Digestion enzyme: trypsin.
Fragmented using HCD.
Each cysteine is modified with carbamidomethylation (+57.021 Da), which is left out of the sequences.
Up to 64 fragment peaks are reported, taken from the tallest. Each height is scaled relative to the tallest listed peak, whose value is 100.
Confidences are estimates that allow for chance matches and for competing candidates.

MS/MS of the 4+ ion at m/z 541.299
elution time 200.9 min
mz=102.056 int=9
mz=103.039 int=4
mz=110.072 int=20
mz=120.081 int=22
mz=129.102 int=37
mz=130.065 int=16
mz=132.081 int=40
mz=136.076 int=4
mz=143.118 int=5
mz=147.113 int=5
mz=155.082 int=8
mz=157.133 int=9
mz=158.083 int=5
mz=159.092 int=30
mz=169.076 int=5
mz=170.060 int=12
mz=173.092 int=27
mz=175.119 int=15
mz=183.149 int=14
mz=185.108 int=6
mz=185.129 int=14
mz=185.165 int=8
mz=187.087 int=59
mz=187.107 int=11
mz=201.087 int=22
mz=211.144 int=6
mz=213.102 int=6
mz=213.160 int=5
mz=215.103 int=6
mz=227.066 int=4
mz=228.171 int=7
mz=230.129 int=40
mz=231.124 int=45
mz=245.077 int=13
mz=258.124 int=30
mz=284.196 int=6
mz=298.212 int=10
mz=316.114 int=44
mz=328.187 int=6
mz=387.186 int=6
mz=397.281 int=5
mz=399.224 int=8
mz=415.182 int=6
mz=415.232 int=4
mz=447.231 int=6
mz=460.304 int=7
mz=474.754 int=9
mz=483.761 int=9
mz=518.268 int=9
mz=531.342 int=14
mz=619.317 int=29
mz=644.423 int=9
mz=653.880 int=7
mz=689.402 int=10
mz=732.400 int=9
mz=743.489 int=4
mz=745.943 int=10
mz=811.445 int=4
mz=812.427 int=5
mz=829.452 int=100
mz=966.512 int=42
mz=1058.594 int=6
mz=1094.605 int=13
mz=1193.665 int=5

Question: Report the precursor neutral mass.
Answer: From (m/z − 1.00728) × 4 we get 2161.167 Da.

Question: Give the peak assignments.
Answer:
175.119  y1 +R
447.231  y4 +NAS
518.268  y5 +A
619.317  y6 +T
732.400  y7 +L
829.452  y8 +P
415.232  y8^2
966.512  y9 +H
483.761  y9^2
1094.605  y10 +K
1193.665  y11 +V
653.880  y12^2 +L
689.402  y13^2 +A
745.943  y14^2 +L
258.124  b2 +AW
811.445  y8-18
812.427  y8-17
474.754  y9-18^2
230.129  a2
155.082  TA-18 internal
157.133  LA-28 internal
173.092  TA internal
183.149  PL-28 internal
185.129  LA internal
185.165  VL-28 internal
187.107  DV-28 internal
201.087  AE internal
211.144  PL internal
213.160  VL internal
215.103  DV internal
227.066  ED-18 internal
228.171  VK internal
245.077  ED internal
284.196  VLA internal
298.212  LAL internal
316.114  AED internal
328.187  DVL internal
397.281  VLAL internal
399.224  DVLA internal
415.182  AEDV internal
102.056  imm E
110.072  imm H
159.092  imm W

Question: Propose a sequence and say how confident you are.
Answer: {"AWAEDVLALVKHPLTANASR": "99%"}

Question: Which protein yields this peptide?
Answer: 1-phosphatidylinositol 4,5-bisphosphate phosphodiesterase beta-2 (PLCB2, Q00722), residues 125 to 144.

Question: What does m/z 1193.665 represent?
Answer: The identity of the m/z 1193.665 peak is y11: the last 11 residues (VKHPLTANASR), charge 1+.